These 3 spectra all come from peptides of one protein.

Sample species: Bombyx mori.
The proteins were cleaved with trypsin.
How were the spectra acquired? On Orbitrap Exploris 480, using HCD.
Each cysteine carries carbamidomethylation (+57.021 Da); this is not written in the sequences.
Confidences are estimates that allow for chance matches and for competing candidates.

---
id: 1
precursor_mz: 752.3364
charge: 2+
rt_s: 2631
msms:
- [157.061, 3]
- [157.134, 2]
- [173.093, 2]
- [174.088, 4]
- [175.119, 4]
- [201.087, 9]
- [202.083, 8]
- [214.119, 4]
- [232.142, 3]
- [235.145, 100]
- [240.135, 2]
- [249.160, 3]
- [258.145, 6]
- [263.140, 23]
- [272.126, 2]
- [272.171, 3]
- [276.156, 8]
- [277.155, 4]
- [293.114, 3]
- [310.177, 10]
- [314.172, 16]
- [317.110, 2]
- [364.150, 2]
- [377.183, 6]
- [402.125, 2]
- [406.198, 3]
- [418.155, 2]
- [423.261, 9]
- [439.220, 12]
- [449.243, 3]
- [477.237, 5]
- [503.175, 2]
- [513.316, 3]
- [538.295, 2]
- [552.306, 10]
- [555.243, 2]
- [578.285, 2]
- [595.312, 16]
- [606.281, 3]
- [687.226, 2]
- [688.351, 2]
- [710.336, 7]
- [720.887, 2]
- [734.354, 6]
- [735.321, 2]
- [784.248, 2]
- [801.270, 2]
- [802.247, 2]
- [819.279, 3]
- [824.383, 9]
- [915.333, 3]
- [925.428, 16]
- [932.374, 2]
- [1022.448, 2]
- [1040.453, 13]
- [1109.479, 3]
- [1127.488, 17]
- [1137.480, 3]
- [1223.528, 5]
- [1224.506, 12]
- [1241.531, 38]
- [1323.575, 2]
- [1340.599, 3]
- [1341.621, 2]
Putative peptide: YVNSDTNDGDLYK, very high, 99%
Assigned peaks: y2 at 310.177; y3 at 423.261; y5 at 595.312; y6 at 710.336; y7 at 824.383; y8 at 925.428; y9 at 1040.453; y10 at 1127.488; y11 at 1241.531; y12 at 1340.599; b2 at 263.140; b3 at 377.183; y5-NH3 at 578.285; y9-H2O at 1022.448; y10-H2O at 1109.479; y10-H2O++ at 555.243; y11-H2O at 1223.528; y11-NH3 at 1224.506; y12-NH3 at 1323.575; a2 at 235.145; NS-CO internal at 174.088; NS internal at 202.083; VN internal at 214.119; LY-CO internal at 249.160; LY internal at 277.155; NSD internal at 317.110; NDGD internal at 402.125; NSDT internal at 418.155

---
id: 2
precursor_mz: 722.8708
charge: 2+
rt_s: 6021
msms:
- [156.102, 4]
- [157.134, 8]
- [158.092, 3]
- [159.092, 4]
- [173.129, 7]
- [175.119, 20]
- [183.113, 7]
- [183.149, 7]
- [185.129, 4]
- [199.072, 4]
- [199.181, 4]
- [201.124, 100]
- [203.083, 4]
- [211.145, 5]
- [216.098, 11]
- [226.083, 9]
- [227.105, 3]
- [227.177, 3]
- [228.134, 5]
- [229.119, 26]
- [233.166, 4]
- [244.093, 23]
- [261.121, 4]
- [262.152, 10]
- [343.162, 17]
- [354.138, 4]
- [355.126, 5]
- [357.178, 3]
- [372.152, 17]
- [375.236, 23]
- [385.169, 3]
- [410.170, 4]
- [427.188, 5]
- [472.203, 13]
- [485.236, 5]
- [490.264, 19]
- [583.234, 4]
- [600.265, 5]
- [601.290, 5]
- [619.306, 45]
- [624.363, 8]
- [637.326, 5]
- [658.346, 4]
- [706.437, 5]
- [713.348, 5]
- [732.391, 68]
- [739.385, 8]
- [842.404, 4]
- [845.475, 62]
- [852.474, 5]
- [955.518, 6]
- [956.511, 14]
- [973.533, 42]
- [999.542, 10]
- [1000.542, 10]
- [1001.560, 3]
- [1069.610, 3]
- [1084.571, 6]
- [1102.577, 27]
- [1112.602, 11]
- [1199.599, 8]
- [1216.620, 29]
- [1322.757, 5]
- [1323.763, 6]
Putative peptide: DINEQLIEDLSR, very high, 99%
Assigned peaks: y1 at 175.119; y2 at 262.152; y3 at 375.236; y4 at 490.264; y5 at 619.306; y6 at 732.391; y7 at 845.475; y8 at 973.533; y9 at 1102.577; y10 at 1216.620; b2 at 229.119; b3 at 343.162; b4 at 472.203; b5 at 600.265; b6 at 713.348; y1-NH3 at 158.092; y5-H2O at 601.290; y8-H2O at 955.518; y8-NH3 at 956.511; y9-H2O at 1084.571; y10-NH3 at 1199.599; b5-NH3 at 583.234; a2 at 201.124; LI-CO internal at 199.181; NE-CO internal at 216.098; NE-H2O internal at 226.083; LI internal at 227.177; IN internal at 228.134; NE internal at 244.093; INE internal at 357.178; NEQ internal at 372.152; INEQ internal at 485.236
Likely also present: ISTNPSAGNPIIFIDAGIHAR [z=3] - y6 at 624.363; y7 at 739.385; b9 at 842.404; y8 at 852.474; y9 at 999.542; y12 at 1322.757

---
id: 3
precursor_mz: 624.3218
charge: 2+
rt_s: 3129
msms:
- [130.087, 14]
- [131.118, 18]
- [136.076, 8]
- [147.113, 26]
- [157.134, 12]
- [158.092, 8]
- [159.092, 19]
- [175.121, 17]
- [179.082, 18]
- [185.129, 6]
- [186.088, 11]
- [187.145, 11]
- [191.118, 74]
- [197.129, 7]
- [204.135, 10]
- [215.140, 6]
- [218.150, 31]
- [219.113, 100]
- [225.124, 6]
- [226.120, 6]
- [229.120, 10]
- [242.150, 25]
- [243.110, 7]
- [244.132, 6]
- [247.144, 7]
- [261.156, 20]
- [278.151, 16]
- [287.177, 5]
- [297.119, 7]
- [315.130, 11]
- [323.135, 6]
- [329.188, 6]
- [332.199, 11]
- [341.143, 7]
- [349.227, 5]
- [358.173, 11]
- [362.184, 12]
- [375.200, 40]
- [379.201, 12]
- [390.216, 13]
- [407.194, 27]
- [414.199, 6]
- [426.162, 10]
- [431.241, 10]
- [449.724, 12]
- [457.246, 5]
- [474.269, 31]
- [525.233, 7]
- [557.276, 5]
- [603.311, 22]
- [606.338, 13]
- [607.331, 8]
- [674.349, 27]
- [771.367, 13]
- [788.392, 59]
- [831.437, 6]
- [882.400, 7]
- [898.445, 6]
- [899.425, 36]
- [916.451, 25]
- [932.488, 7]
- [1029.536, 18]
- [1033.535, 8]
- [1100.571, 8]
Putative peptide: FALQNAEVNNK, very high, 99%
Assigned peaks: y1 at 147.113; y2 at 261.156; y3 at 375.200; y4 at 474.269; y5 at 603.311; y6 at 674.349; y7 at 788.392; y8 at 916.451; y9 at 1029.536; y10 at 1100.571; b2 at 219.113; b3 at 332.199; y1-NH3 at 130.087; y2-NH3 at 244.132; y3-NH3 at 358.173; y4-NH3 at 457.246; y7-NH3 at 771.367; y8-H2O at 898.445; y8-NH3 at 899.425; y8-H2O++ at 449.724; b5-NH3 at 557.276; a2 at 191.118; AL-CO internal at 157.134; NA-CO internal at 158.092; AL internal at 185.129; NA internal at 186.088; EV internal at 229.120; LQ internal at 242.150; QN internal at 243.110; NAE-H2O internal at 297.119; NAE internal at 315.130; NAEV internal at 414.199
Likely also present: ITTTDTAIHFK [z=2] - b2 at 215.140; y3 at 431.241; y7 at 831.437; y8 at 932.488; y9 at 1033.535

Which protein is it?
Uncharacterized protein (101744296, A0A8R2AY27).

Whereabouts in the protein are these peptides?
DINEQLIEDLSR (58-69), YVNSDTNDGDLYK (165-177), FALQNAEVNNK (204-214).

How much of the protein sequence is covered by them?
In residues: 36 of 245, or 15%.